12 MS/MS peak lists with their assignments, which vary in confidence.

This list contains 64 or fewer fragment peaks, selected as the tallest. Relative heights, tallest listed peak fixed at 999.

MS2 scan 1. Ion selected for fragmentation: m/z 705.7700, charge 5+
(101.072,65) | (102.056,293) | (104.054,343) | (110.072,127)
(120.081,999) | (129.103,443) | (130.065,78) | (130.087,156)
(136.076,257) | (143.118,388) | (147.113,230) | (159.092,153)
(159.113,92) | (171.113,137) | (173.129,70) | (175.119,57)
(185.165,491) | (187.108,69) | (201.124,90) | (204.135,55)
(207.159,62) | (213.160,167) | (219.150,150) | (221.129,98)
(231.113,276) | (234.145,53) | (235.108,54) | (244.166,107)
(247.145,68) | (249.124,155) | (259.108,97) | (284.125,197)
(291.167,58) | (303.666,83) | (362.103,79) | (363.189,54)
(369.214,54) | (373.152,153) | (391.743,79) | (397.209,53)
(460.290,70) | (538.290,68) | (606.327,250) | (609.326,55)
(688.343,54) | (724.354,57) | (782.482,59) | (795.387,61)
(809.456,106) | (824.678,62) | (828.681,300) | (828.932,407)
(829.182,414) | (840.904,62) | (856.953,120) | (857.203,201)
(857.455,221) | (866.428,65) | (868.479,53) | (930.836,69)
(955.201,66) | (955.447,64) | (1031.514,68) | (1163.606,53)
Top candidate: VLDAVRGSPAIN(deam)VAVHVFRKAADDTWEPFASGK
P(correct): 50%
Alternative assignments: VLDAVRGSPAINVAVHVFRKAADDTWEPFASGK via the M+1 peak (10%)
The extra dalton could be deamidation or an isotope peak.
Precursor neutral mass: 3523.814 Da
Annotation, assuming the first:
| m/z | ion |
|---|---|
| 102.06 | imm(E) |
| 110.07 | imm(H) |
| 120.08 | imm(F) |
| 129.10 | y_1-H2O |
| 130.09 | y_1-NH3 |
| 147.11 | y_1 |
| 159.09 | imm(W) |
| 185.17 | a_2 |
| 187.11 | y_2-NH3 |
| 204.14 | y_2 |
| 213.16 | b_2 |
| 291.17 | y_3 |
| 303.67 | y_6^2 |
| 369.21 | int SPAI |
| 397.21 | int PAIN(deam) |
| 606.33 | y_6 |
| 930.84 | b_26^3 |
| 1031.51 | y_18^2 |

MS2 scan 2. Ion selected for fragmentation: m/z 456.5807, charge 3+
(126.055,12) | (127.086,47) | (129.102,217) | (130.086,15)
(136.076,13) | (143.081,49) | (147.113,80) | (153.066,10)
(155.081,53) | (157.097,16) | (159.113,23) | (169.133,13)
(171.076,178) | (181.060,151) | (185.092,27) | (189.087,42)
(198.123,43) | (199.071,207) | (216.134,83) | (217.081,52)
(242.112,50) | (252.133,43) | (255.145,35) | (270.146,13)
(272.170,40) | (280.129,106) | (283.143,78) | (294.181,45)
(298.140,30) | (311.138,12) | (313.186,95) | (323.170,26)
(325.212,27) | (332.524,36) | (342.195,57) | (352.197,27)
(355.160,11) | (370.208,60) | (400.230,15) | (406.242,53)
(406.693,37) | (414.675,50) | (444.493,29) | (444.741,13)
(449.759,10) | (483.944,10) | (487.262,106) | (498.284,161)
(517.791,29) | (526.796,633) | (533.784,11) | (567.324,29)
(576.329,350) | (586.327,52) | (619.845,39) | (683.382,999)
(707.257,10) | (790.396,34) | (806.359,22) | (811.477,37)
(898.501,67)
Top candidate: (ac)-SSVGPSKPVSQPR
P(correct): 99%
Alternative assignments: -
Modifications: acetylation on the N-terminus
Molecular formula: C58H98N18O20
Matched intensity: 76%
Precursor neutral mass: 1366.720 Da
Annotation:
| m/z | ion |
|---|---|
| 127.09 | int GP-CO |
| 129.10 | int VG-CO |
| 155.08 | int GP |
| 157.10 | int VG |
| 185.09 | int PS |
| 189.09 | a_2 |
| 198.12 | int SK-H2O |
| 199.07 | b_2-H2O |
| 216.13 | int SK |
| 217.08 | b_2 |
| 242.11 | int GPS |
| 255.15 | y_2-NH3 |
| 272.17 | y_2 |
| 298.14 | b_3-H2O |
| 313.19 | int PSK |
| 342.20 | y_6^2 |
| 355.16 | b_4-H2O |
| 370.21 | int GPSK |
| 400.23 | y_3 |
| 406.24 | y_7^2 |
| 449.76 | y_8^2 |
| 487.26 | y_4 |
| 498.28 | y_9^2 |
| 517.79 | y_10-H2O^2 |
| 526.80 | y_10^2 |
| 567.32 | y_11-H2O^2 |
| 576.33 | y_11^2 |
| 586.33 | y_5 |
| 619.85 | y_12^2 |
| 683.38 | y_6 |
| 811.48 | y_7 |
| 898.50 | y_8 |

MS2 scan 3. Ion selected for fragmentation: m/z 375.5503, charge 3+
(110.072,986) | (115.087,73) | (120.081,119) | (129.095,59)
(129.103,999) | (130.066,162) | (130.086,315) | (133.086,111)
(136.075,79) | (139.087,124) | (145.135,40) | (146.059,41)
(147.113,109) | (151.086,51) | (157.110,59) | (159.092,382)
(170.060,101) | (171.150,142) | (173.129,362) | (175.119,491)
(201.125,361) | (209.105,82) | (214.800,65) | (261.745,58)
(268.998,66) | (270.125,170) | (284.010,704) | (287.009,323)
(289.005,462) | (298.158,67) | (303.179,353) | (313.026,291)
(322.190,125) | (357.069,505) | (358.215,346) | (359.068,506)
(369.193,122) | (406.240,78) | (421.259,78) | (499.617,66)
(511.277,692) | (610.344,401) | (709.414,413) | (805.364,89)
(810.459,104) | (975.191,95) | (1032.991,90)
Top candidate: KWTVVHAGAR
P(correct): 99%
Alternative assignments: -
Modifications: none
Molecular formula: C51H81N17O12
Matched intensity: 34%
Precursor neutral mass: 1123.629 Da
Annotation:
| m/z | ion |
|---|---|
| 110.07 | imm(H) |
| 157.11 | y_1-H2O |
| 159.09 | imm(W) |
| 175.12 | y_1 |
| 298.16 | b_2-NH3 |
| 303.18 | y_3 |
| 511.28 | y_5 |
| 610.34 | y_6 |
| 709.41 | y_7 |
| 810.46 | y_8 |

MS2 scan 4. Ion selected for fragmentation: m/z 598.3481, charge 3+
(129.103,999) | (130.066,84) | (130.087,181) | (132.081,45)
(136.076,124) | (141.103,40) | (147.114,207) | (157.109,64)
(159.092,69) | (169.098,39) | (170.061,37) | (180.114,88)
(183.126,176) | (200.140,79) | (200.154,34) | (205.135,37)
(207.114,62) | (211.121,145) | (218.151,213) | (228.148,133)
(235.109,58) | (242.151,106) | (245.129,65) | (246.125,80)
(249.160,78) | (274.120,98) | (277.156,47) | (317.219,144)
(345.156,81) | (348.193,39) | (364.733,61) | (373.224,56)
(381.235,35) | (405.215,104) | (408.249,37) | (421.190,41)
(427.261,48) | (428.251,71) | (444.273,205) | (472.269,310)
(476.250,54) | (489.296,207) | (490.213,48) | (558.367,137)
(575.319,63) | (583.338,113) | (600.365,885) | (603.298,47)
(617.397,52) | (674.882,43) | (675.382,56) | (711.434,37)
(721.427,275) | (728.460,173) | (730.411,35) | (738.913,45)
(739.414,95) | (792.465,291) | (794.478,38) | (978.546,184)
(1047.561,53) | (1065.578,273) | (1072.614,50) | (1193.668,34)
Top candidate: RAPFKKSWAYLQVAK
P(correct): 99%
Alternative assignments: -
Modifications: none
Molecular formula: C86H133N23O19
Matched intensity: 85%
Precursor neutral mass: 1792.022 Da
Annotation:
| m/z | ion |
|---|---|
| 129.10 | y_1-H2O |
| 130.09 | y_1-NH3 |
| 136.08 | imm(Y) |
| 141.10 | int AP-CO |
| 147.11 | y_1 |
| 159.09 | imm(W) |
| 169.10 | int AP |
| 200.14 | y_2-H2O |
| 200.15 | a_2 |
| 207.11 | int AY-CO |
| 211.12 | b_2-NH3 |
| 218.15 | y_2 |
| 228.15 | b_2 |
| 235.11 | int AY |
| 242.15 | int LQ |
| 245.13 | int PF |
| 246.13 | int SW-CO |
| 249.16 | int YL-CO |
| 274.12 | int SW |
| 277.16 | int YL |
| 317.22 | y_3 |
| 345.16 | int SWA |
| 348.19 | int AYL |
| 364.73 | b_6^2 |
| 373.22 | int PFK |
| 405.22 | int YLQ |
| 408.25 | b_7^2 |
| 421.19 | int WAY |
| 428.25 | y_4-NH3 |
| 444.27 | a_4 |
| 472.27 | b_4 |
| 476.25 | int AYLQ |
| 558.37 | y_5 |
| 583.34 | b_5-NH3 |
| 600.37 | b_5 |
| 674.88 | b_11^2 |
| 675.38 | b_11^2 M+1 |
| 711.43 | b_6-NH3 |
| 721.43 | y_6 |
| 728.46 | b_6 |
| 738.91 | b_12^2 |
| 792.47 | y_7 |
| 978.55 | y_8 |
| 1047.56 | y_9-H2O |
| 1065.58 | y_9 |
| 1072.61 | b_9 |
| 1193.67 | y_10 |

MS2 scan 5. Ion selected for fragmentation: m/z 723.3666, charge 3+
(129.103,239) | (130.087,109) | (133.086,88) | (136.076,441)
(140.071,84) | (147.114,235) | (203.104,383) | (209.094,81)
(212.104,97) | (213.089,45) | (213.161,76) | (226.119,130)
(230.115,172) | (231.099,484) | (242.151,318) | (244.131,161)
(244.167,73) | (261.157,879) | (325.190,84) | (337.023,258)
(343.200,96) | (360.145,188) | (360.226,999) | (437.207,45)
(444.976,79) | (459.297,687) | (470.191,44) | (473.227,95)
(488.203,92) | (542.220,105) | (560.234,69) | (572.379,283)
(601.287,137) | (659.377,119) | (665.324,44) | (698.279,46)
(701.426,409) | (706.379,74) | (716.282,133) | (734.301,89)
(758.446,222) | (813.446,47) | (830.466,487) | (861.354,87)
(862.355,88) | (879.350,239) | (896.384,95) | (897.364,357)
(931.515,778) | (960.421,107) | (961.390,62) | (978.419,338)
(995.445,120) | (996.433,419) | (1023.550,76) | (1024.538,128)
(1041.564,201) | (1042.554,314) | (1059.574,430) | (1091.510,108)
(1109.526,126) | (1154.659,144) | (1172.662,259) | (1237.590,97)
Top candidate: TQGGSQ(deam)SSYVLQTEELVVNK
P(correct): 75%
Alternative assignments: TQ(deam)GGSQSSYVLQTEELVVNK (25%)
Too few site-determining ions to place the modification firmly.
Precursor neutral mass: 2167.078 Da
Annotation, assuming the first:
| m/z | ion |
|---|---|
| 129.10 | y_1-H2O |
| 130.09 | y_1-NH3 |
| 136.08 | imm(Y) |
| 147.11 | y_1 |
| 203.10 | int TE-CO |
| 212.10 | b_2-H2O |
| 213.09 | b_2-NH3 |
| 213.16 | int VL |
| 230.12 | b_2 |
| 231.10 | int TE |
| 242.15 | int LQ |
| 244.13 | y_2-NH3 |
| 261.16 | y_2 |
| 343.20 | y_3-NH3 |
| 360.15 | int TEE |
| 360.23 | y_3 |
| 437.21 | int SSYV |
| 459.30 | y_4 |
| 473.23 | int TEEL |
| 488.20 | int QTEE |
| 542.22 | b_6-H2O |
| 560.23 | b_6 |
| 572.38 | y_5 |
| 701.43 | y_6 |
| 716.28 | b_8-H2O |
| 734.30 | b_8 |
| 813.45 | y_7-NH3 |
| 830.47 | y_7 |
| 879.35 | b_9-H2O |
| 897.36 | b_9 |
| 931.52 | y_8 |
| 978.42 | b_10-H2O |
| 996.43 | b_10 |
| 1041.56 | y_9-H2O |
| 1042.55 | y_9-NH3 |
| 1059.57 | y_9 |
| 1091.51 | b_11-H2O |
| 1109.53 | b_11 |
| 1154.66 | y_10-H2O |
| 1172.66 | y_10 |

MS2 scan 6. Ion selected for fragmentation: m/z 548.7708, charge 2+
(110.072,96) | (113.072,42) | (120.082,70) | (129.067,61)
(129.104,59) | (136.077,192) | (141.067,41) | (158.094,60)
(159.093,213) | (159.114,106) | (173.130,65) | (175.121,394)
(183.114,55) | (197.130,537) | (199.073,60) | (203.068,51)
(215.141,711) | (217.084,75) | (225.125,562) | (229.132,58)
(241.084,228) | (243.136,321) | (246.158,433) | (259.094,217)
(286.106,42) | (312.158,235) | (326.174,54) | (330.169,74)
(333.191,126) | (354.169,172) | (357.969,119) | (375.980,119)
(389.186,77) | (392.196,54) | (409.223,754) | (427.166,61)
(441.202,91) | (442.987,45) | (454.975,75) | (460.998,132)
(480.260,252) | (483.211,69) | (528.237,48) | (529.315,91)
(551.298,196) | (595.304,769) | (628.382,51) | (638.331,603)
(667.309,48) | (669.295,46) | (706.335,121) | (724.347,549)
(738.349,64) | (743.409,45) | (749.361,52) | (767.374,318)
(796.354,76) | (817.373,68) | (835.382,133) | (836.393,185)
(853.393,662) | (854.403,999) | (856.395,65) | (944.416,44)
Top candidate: (ac)-SISESAFSAR
P(correct): 99%
Alternative assignments: -
Modifications: acetylation on the N-terminus
Molecular formula: C46H73N13O18
Matched intensity: 47%
Precursor neutral mass: 1095.527 Da
Annotation:
| m/z | ion |
|---|---|
| 120.08 | imm(F) |
| 158.09 | y_1-NH3 |
| 175.12 | y_1 |
| 199.07 | int SE-H2O |
| 215.14 | a_2 |
| 217.08 | int SE |
| 225.13 | b_2-H2O |
| 229.13 | y_2-NH3 |
| 243.14 | b_2 |
| 246.16 | y_2 |
| 312.16 | b_3-H2O |
| 330.17 | b_3 |
| 333.19 | y_3 |
| 441.20 | b_4-H2O |
| 480.26 | y_4 |
| 528.24 | b_5-H2O |
| 551.30 | y_5 |
| 638.33 | y_6 |
| 749.36 | y_7-H2O |
| 767.37 | y_7 |
| 836.39 | y_8-H2O |
| 854.40 | y_8 |

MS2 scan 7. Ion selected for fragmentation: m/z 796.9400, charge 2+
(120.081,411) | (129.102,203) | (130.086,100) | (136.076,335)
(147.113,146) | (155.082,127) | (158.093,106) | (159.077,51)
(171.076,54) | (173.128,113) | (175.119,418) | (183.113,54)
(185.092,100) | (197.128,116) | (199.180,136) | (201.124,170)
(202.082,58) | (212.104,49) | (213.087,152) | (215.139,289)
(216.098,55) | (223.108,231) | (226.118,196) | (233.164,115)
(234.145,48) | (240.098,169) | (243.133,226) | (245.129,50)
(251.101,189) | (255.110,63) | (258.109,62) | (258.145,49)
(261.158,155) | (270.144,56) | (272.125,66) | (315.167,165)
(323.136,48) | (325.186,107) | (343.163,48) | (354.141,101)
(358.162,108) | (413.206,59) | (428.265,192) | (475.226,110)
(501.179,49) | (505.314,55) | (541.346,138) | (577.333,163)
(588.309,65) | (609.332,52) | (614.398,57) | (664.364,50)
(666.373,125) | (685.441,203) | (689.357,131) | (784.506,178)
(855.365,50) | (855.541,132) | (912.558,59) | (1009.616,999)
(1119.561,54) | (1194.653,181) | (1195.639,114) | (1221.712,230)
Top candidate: LEQPDPGAVAAAAILR via the M+1 peak
P(correct): 50%
Alternative assignments: LEQ(deam)PDPGAVAAAAILR (40%)
The extra dalton could be deamidation or an isotope peak.
Precursor neutral mass: 1591.865 Da (M+1 peak)
Annotation, assuming the first:
| m/z | ion |
|---|---|
| 158.09 | y_1-NH3 |
| 175.12 | y_1 |
| 215.14 | a_2 |
| 226.12 | int PGA |
| 243.13 | b_2 |
| 325.19 | int PGAV |
| 505.31 | y_11^2 |
| 614.40 | y_6 |
| 666.37 | y_14-H2O^2 |
| 685.44 | y_7 |
| 784.51 | y_8 |
| 855.54 | y_9 |
| 912.56 | y_10 |
| 1009.62 | y_11 |
| 1221.71 | y_13 |

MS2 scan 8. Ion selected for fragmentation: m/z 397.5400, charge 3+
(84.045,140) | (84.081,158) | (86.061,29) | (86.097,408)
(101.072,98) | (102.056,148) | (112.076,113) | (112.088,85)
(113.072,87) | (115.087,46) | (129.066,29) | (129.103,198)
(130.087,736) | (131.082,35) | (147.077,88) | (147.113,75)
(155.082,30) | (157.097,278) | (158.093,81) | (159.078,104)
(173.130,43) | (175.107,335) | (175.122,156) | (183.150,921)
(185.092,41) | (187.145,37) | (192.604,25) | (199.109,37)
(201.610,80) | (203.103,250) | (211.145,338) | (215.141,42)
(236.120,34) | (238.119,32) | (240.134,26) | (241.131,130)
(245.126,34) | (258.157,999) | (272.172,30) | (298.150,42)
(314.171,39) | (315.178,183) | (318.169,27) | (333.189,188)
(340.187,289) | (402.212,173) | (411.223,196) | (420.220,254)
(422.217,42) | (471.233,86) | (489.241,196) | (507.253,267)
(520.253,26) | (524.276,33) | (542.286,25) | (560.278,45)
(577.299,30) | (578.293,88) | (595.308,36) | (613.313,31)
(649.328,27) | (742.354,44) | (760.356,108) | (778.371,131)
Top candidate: TTPIEAASSGTR
P(correct): 99%
Alternative assignments: -
Modifications: none
Molecular formula: C48H83N15O20
Matched intensity: 71%
Precursor neutral mass: 1189.598 Da
Annotation:
| m/z | ion |
|---|---|
| 84.05 | imm(E-H2O) |
| 86.10 | imm(L/I) |
| 102.06 | imm(E) |
| 112.09 | imm(R-NH3) |
| 131.08 | int AS-CO |
| 158.09 | y_1-NH3 |
| 159.08 | int AS |
| 175.11 | a_2 |
| 175.12 | y_1 |
| 183.15 | int PI-CO |
| 185.09 | b_2-H2O |
| 199.11 | int TP |
| 201.61 | y_4-H2O^2 |
| 203.10 | b_2 |
| 211.15 | int PI |
| 245.13 | y_5-H2O^2 |
| 258.16 | y_2-H2O |
| 314.17 | int IEA |
| 315.18 | y_3-H2O |
| 333.19 | y_3 |
| 340.19 | int PIE |
| 402.21 | y_4-H2O |
| 411.22 | int PIEA |
| 420.22 | y_4 |
| 489.24 | y_5-H2O |
| 507.25 | y_5 |
| 524.28 | b_5-H2O |
| 542.29 | b_5 |
| 560.28 | y_6-H2O |
| 578.29 | y_6 |
| 595.31 | b_6-H2O |
| 613.31 | b_6 |
| 649.33 | y_7 |
| 760.36 | y_8-H2O |
| 778.37 | y_8 |

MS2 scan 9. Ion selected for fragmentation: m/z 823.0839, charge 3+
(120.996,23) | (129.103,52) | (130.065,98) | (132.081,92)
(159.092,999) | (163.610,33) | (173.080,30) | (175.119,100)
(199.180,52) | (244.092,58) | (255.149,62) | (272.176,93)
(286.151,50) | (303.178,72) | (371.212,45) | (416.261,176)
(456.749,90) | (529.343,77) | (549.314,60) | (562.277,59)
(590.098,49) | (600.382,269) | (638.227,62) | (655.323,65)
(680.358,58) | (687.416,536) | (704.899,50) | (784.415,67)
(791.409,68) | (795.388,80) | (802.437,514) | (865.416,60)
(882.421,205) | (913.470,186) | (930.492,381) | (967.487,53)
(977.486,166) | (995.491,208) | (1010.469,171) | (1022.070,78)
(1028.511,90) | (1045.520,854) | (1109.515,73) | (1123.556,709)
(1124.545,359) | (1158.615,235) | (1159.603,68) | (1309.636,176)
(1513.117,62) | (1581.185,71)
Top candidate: ILNAHMDSLQWIDQN(deam)SALLQR
P(correct): 99%
Alternative assignments: -
Modifications: deamidation on N15
Molecular formula: C107H171N31O34S
Matched intensity: 79%
Precursor neutral mass: 2466.230 Da
Annotation:
| m/z | ion |
|---|---|
| 159.09 | imm(W) |
| 175.12 | y_1 |
| 199.18 | a_2 |
| 244.09 | int DQ |
| 286.15 | y_2-NH3 |
| 303.18 | y_2 |
| 416.26 | y_3 |
| 456.75 | y_8-H2O^2 |
| 529.34 | y_4 |
| 549.31 | b_5 |
| 562.28 | b_10^2 |
| 600.38 | y_5 |
| 655.32 | b_11^2 |
| 680.36 | b_6 |
| 687.42 | y_6 |
| 784.42 | y_13-H2O^2 |
| 795.39 | b_7 |
| 802.44 | y_7 |
| 882.42 | b_8 |
| 913.47 | y_8-NH3 |
| 930.49 | y_8 |
| 977.49 | b_9-H2O |
| 995.49 | b_9 |
| 1028.51 | y_17^2 |
| 1045.52 | y_9 |
| 1123.56 | b_10 |
| 1158.62 | y_10 |
| 1309.64 | b_11 |

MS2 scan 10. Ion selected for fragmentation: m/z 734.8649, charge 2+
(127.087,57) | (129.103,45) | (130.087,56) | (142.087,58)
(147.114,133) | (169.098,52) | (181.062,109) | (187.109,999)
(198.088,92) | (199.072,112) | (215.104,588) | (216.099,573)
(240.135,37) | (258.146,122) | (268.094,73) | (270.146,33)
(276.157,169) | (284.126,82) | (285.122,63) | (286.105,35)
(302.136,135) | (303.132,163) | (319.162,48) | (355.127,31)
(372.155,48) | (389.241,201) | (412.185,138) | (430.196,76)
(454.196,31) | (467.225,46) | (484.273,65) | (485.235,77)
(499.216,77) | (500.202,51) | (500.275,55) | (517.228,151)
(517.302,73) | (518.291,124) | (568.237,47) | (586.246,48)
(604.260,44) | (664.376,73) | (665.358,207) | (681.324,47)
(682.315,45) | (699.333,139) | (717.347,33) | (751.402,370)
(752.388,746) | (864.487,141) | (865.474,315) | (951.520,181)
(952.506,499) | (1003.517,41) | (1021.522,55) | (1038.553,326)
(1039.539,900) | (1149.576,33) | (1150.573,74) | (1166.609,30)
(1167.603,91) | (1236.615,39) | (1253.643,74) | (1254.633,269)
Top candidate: DVSQSSISFQ(deam)IEK
P(correct): 99%
Alternative assignments: -
Modifications: deamidation on Q10
Molecular formula: C63H101N15O25
Matched intensity: 76%
Precursor neutral mass: 1467.715 Da
Annotation:
| m/z | ion |
|---|---|
| 129.10 | y_1-H2O |
| 130.09 | y_1-NH3 |
| 147.11 | y_1 |
| 187.11 | a_2 |
| 198.09 | int SQ-H2O |
| 215.10 | b_2 |
| 216.10 | int SQ |
| 258.15 | y_2-H2O |
| 276.16 | y_2 |
| 284.13 | b_3-H2O |
| 285.12 | int SQS-H2O |
| 302.14 | b_3 |
| 303.13 | int SQS |
| 389.24 | y_3 |
| 412.19 | b_4-H2O |
| 430.20 | b_4 |
| 499.22 | b_5-H2O |
| 500.20 | b_5-NH3 |
| 500.28 | y_4-H2O |
| 517.23 | b_5 |
| 518.29 | y_4 |
| 586.25 | b_6-H2O |
| 604.26 | b_6 |
| 665.36 | y_5 |
| 699.33 | b_7-H2O |
| 717.35 | b_7 |
| 752.39 | y_6 |
| 865.47 | y_7 |
| 952.51 | y_8 |
| 1021.52 | y_9-H2O |
| 1039.54 | y_9 |
| 1149.58 | y_10-H2O |
| 1150.57 | y_10-NH3 |
| 1167.60 | y_10 |
| 1236.62 | y_11-H2O |
| 1254.63 | y_11 |

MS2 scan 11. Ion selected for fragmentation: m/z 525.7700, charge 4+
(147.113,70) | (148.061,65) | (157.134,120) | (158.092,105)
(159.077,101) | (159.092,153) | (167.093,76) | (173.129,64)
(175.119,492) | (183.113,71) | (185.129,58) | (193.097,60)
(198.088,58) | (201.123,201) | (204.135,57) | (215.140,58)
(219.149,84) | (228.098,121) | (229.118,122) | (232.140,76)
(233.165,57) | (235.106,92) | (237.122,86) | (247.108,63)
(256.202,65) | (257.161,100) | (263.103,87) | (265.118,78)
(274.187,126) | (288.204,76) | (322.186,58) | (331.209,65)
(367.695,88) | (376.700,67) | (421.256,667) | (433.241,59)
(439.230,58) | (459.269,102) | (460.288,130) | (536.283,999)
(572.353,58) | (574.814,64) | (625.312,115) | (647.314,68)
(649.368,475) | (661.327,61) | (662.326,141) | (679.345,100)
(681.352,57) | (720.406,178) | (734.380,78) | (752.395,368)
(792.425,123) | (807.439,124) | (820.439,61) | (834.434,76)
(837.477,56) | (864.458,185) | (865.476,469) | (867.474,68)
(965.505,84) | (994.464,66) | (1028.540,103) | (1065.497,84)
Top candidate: (carb)-M(ox)KPLDGSALYTGSALDFVR
P(correct): 99%
Alternative assignments: -
Modifications: carbamylation on the N-terminus and oxidation on M1
Molecular formula: C92H146N24O30S
Matched intensity: 54%
Precursor neutral mass: 2099.051 Da
Annotation:
| m/z | ion |
|---|---|
| 157.13 | int AL-CO |
| 158.09 | y_1-NH3 |
| 159.08 | int SA |
| 175.12 | y_1 |
| 185.13 | int AL |
| 201.12 | int LD-CO |
| 229.12 | int LD |
| 235.11 | int DF-CO |
| 237.12 | int YT-CO |
| 247.11 | int YT-H2O |
| 257.16 | y_2-NH3 |
| 263.10 | int DF |
| 265.12 | int YT |
| 274.19 | y_2 |
| 421.26 | y_3 |
| 536.28 | y_4 |
| 647.31 | b_12^2 |
| 649.37 | y_5 |
| 720.41 | y_6 |
| 807.44 | y_7 |
| 864.46 | y_8 |
| 965.51 | y_9 |

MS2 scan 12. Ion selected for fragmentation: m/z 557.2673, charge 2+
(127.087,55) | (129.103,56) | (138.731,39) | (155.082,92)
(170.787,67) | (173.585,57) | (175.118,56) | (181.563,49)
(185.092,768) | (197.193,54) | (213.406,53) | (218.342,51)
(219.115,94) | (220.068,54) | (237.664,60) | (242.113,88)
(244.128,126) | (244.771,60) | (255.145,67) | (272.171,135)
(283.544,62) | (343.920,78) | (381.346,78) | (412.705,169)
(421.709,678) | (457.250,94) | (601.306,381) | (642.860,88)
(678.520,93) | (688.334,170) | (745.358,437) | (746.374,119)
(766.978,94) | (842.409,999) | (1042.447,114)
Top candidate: (ac)-AASPGSGSANPR
P(correct): 99%
Alternative assignments: -
Modifications: acetylation on the N-terminus
Molecular formula: C44H72N16O18
Matched intensity: 75%
Precursor neutral mass: 1112.520 Da
Annotation:
| m/z | ion |
|---|---|
| 127.09 | int PG-CO |
| 155.08 | int PG |
| 175.12 | y_1 |
| 185.09 | b_2 |
| 242.11 | int SPG |
| 244.13 | a_3 |
| 255.15 | y_2-NH3 |
| 272.17 | y_2 |
| 412.71 | y_9-H2O^2 |
| 421.71 | y_9^2 |
| 457.25 | y_4 |
| 601.31 | y_6 |
| 688.33 | y_7 |
| 745.36 | y_8 |
| 842.41 | y_9 |

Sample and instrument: This one is from Homo sapiens. The protease used was trypsin. Fragmentation used: HCD.